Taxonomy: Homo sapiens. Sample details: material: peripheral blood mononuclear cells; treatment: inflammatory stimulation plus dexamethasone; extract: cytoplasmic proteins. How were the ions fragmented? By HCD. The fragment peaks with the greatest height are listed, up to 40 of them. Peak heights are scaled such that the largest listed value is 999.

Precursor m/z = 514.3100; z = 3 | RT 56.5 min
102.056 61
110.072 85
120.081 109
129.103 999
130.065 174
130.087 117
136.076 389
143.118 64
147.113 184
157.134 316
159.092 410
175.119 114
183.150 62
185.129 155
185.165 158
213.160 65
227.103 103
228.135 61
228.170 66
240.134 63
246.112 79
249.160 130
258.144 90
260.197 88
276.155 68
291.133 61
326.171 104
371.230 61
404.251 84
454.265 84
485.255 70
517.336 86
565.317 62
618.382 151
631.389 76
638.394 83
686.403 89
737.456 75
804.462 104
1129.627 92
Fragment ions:
* 147.113 = y1 +K
* 276.155 = y2 +E
* 404.251 = y3 +K
* 517.336 = y4 +L
* 618.382 = y5 +T
* 804.462 = y6 +W
* 1129.627 = y9 +PEV
* 565.317 = y9(2+)
* 185.129 = b2 +AL
* 638.394 = b6
* 737.456 = b7 +V
* 129.103 = y1-H2O
* 130.087 = y1-NH3
* 258.144 = y2-H2O
* 157.134 = a2
* 326.171 = int(PEV)
* 371.230 = int(LKE)
* 454.265 = int(VKPE)
* 102.056 = Imm-E
* 159.092 = Imm-W
Best hit: ALVKPEVWTLKEK
ID confidence: confident, 99%
Modified residues: none
Precursor mass error: +3.7 ppm
Backbone bonds with an ion: 9 of 12